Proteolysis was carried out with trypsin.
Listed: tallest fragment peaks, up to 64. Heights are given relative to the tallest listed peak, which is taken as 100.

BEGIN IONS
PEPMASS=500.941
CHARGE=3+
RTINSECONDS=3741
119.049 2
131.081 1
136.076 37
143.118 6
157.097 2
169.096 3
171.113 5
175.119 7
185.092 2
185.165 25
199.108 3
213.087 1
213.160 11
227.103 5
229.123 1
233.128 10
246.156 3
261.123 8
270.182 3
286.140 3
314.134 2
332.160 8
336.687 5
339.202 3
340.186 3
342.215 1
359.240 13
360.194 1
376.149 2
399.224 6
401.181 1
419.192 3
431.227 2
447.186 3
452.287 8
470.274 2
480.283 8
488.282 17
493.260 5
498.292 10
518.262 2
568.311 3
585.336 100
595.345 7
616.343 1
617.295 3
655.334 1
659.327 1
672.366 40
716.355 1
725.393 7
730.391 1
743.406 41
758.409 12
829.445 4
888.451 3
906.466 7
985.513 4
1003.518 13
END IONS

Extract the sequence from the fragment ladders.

The precursor at m/z 500.941 with charge 3+ has a neutral mass of 1499.801 Da.

y series, read from the C-terminus, beginning at water plus a proton (19.018):
y1 175.119: +156.101 = R
y2 246.156: +71.037 = A
y3 359.240: +113.084 = L/I
y4 488.282: +129.042 = E
y5 585.336: +97.054 = P
y6 672.366: +87.030 = S
y7 743.406: +71.040 = A
y8 906.466: +163.060 = Y
y9 1003.518: +97.052 = P
Difference between MH+ and the last y ion: 497.29 = residues not identified by this step

b ions in order from the N-terminus, measured from a proton (1.007):
b2 213.160: +212.153 = a gap consistent with L/I + V
b3 270.182: +57.022 = G
b5 498.292: +228.110 = a gap consistent with D + L/I, or E + V, or M + P
b6 595.345: +97.053 = P
b7 758.409: +163.064 = Y
b8 829.445: +71.036 = A

Putting the steps together: [gap 212.153]G[gap 228.110]PYASPELAR. This is not a full sequence. L is written for L/I.

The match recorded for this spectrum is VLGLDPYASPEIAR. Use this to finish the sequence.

212.153: VL, 212.152 by calculation
228.110: LD, 228.111 by calculation
Its calculated mass is 1499.798 Da, and the precursor gives 1499.801.

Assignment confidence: 0.99
Marked peaks: 585.336 [y5] | 743.406 [y7] | 672.366 [y6] | 136.076 [immonium Y] | 185.165 [a2] | 488.282 [y4] | 1003.518 [y9] | 359.240 [y3] | 758.409 [b7] | 213.160 [b2] | 233.128 [internal PY-CO] | 498.292 [b5] | 261.123 [internal PY] | 332.160 [internal PYA] | 480.283 [b5-H2O] | 906.466 [y8] | 725.393 [y7-H2O] | 175.119 [y1] | 595.345 [b6] | 399.224 [internal LGLD] | 143.118 [internal LG-CO] | 493.260 [y9-H2O 2+] | 171.113 [internal LG] | 227.103 [internal PE] | 336.687 [y6 2+] | 829.445 [b8] | 985.513 [y9-H2O] | 286.140 [internal GLD] | 419.192 [internal PYAS] | 246.156 [y2] | 199.108 [internal PE-CO] | 568.311 [y5-NH3] | 340.186 [internal PEI] | 270.182 [b3] | 447.186 [internal DPYA] | 888.451 [y8-H2O] | 185.092 [internal SP] | 470.274 [y4-H2O] | 157.097 [internal SP-CO] | 376.149 [internal DPY] | 314.134 [internal SPE] | 342.215 [y3-NH3] | 213.087 [internal DP]